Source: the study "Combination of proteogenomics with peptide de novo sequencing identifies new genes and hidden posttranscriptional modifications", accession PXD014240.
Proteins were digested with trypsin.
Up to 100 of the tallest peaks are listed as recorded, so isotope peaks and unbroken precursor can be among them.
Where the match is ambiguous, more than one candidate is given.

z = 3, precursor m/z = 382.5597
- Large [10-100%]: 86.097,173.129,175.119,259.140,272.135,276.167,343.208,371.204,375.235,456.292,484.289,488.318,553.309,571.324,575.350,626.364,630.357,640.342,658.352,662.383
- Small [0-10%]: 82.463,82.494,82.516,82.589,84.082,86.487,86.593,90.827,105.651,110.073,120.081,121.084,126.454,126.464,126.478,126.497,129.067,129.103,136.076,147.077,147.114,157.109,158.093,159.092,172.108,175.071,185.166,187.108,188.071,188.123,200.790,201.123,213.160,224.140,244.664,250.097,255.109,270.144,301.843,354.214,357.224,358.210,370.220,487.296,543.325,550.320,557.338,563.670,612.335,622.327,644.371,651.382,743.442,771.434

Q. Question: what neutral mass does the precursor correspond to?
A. By the relation M = (m/z − 1.00728) × 3, M is 1144.657 Da.

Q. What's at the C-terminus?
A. The residue is arginine (R).

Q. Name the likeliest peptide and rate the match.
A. RDVLSSLVTR
Confidence: 0.99

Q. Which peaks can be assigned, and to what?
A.
ion	m/z
imm(L/I)	86.097
y3	375.235
b3	371.204
b4	484.289
y2	276.167
y4	488.318
y1	175.119
b6-H2O	640.342
b2	272.135
y6	662.383
y5	575.350
b5-H2O	553.309
b6	658.352
a4	456.292
internal LS-CO	173.129
a3	343.208
y2-NH3	259.140
b5	571.324
a6	630.357
internal LS	201.123
b7	771.434
y1-NH3	158.093
y3-NH3	358.210
internal VL-CO	185.166
internal SS-CO	147.077
a5	543.325
y6-H2O	644.371
internal VL	213.160
a7	743.442
y3-H2O	357.224
b2-NH3	255.109
y4²⁺	244.664
y5-H2O	557.338
y1-H2O	157.109
internal SS	175.071
y3²⁺	188.123

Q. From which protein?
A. Protein kinase domain-containing protein (SMACR_02970, A0A8S9A330), residues 525 to 534.

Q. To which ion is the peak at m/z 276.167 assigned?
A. m/z 276.167 corresponds to y2, i.e. the last 2 residues (TR), charge 1+.